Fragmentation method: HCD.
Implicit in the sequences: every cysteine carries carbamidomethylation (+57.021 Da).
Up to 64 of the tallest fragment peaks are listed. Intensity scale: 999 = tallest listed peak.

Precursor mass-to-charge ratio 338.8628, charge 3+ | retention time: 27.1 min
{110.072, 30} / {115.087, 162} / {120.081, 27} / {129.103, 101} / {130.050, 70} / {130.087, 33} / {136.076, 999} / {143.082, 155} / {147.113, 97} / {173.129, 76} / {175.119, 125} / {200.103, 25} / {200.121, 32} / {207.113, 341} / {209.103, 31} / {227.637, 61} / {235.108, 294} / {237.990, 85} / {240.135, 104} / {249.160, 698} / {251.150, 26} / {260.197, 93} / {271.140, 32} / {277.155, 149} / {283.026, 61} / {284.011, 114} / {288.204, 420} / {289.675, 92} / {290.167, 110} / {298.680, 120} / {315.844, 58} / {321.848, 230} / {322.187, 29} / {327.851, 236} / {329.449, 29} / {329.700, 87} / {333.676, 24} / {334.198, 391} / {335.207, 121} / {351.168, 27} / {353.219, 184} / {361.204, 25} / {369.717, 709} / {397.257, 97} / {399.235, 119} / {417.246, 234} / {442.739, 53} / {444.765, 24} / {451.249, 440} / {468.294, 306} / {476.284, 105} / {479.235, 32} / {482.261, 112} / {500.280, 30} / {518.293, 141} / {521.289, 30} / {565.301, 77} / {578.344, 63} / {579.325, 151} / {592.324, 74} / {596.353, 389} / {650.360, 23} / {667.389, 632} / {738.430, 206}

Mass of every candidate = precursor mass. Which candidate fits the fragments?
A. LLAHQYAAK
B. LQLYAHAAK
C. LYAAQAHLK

C. Matched b and y ion counts: 2 for A, 3 for B and 12 for C.

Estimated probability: 0.99
Matched peaks: 147.113 = y1; 260.197 = y2; 397.257 = y3; 468.294 = y4; 596.353 = y5; 298.680 = y5++; 667.389 = y6; 334.198 = y6++; 738.430 = y7; 369.717 = y7++; 451.249 = y8++; 277.155 = b2; 129.103 = y1-H2O; 130.087 = y1-NH3; 579.325 = y5-NH3; 290.167 = y5-NH3++; 650.360 = y6-NH3; 361.204 = y7-NH3++; 442.739 = y8-NH3++; 249.160 = a2; 115.087 = int AA-CO; 143.082 = int AA; 200.103 = int AQ; 207.113 = int YA-CO; 209.103 = int AH; 235.108 = int YA; 251.150 = int HL; 271.140 = int AAQ; 322.187 = int AHL; 110.072 = imm. H; 136.076 = imm. Y